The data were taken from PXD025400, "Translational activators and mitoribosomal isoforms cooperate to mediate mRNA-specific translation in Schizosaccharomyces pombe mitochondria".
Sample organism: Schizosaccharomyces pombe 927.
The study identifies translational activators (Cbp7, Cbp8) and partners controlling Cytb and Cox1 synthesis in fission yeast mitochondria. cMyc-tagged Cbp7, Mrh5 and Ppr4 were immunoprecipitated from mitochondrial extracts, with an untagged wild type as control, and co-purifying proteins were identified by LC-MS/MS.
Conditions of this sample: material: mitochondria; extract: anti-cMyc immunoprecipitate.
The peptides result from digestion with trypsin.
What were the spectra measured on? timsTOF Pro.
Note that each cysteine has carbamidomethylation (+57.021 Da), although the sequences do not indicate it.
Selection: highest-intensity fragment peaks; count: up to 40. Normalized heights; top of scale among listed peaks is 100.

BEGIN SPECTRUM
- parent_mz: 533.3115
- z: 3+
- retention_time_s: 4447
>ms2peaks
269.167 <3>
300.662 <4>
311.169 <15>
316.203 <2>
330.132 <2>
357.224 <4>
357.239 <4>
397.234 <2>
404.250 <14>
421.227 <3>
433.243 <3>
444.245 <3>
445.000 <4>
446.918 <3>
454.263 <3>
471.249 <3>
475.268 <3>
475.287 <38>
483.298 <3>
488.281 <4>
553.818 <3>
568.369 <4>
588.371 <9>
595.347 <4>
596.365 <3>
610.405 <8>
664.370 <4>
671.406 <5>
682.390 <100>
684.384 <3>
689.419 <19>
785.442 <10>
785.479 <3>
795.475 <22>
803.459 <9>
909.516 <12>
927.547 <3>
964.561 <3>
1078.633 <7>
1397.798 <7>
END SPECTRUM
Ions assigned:
357.224,b3
404.250,y4
475.287,y5
553.818,b10-NH3++
588.371,y6
664.370,b6-H2O
671.406,y7-H2O
682.390,b6
689.419,y7
795.475,b7
803.459,y8
909.516,b8
1397.798,y13
Hits: {"SIRPLDINTIAASVK": 0.99}
Chemical formula: C70H124N20O22 | Explained intensity: 69% | Cleavages seen: 8 of 14 | Source protein: Pyruvate dehydrogenase E1 component subunit beta, mitochondrial (pdb1, Q09171) | Organism: Schizosaccharomyces pombe | Order not fixed by the main ion series: S1-I2, P4-D6, A12-K15